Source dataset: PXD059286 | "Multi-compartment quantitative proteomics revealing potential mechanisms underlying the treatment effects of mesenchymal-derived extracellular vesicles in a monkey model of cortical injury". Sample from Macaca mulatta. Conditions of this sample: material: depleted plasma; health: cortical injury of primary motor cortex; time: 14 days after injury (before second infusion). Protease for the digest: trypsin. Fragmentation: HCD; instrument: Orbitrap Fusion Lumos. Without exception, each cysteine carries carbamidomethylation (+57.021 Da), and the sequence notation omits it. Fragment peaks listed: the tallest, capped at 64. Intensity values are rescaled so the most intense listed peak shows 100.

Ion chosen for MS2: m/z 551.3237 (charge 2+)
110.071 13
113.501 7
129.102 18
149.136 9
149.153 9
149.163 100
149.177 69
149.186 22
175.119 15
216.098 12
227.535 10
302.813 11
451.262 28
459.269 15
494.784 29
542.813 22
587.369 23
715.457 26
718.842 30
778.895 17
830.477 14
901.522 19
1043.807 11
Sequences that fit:
  ISADKKNLGR - 0.99
Modifications: none
Calculated mass: 1100.6302 Da
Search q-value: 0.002
Neutral mass: 1100.633 Da
Fragment annotation:
ion	m/z
y9^2+	494.784
y8^2+	451.262
y6	715.457
y5	587.369
prec-NH3^2+	542.813
y8	901.522
y4	459.269
y1	175.119
y7	830.477